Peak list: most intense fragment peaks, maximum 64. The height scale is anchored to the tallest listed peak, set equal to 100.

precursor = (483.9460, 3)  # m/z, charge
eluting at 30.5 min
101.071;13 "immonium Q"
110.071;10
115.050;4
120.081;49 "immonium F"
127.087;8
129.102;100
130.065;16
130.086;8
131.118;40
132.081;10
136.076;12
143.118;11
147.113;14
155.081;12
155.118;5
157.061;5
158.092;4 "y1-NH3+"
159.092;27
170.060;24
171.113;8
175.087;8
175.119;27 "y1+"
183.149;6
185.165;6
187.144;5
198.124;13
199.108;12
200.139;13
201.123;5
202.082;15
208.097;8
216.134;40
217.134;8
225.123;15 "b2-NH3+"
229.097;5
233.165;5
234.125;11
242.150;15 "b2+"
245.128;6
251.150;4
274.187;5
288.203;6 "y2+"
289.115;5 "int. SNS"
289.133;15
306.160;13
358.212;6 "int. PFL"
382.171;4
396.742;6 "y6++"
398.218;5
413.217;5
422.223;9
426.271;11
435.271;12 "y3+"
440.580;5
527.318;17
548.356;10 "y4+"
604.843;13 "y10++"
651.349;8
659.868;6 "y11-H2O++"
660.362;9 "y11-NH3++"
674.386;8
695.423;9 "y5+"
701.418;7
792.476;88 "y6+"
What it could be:
#1 LQSNSKPFLFLR, high, 99%
Molecular formula: C68H108N18O17; Mass error: +1.5 ppm; Backbone bonds with an ion: 7 of 11; Protein: Ferrichrome-binding periplasmic protein (VSAL_II0151, B6EQD3); Order taken from the database: L1-Q2, S3-K6

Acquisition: Source species: Aliivibrio salmonicida LFI1238. Sample conditions: strain: LFI1238; medium: minimal medium with 1% beta-chitin as sole carbon source; time: mid-exponential phase. The sample was digested using trypsin. Fragmentation: HCD; instrument: Q Exactive.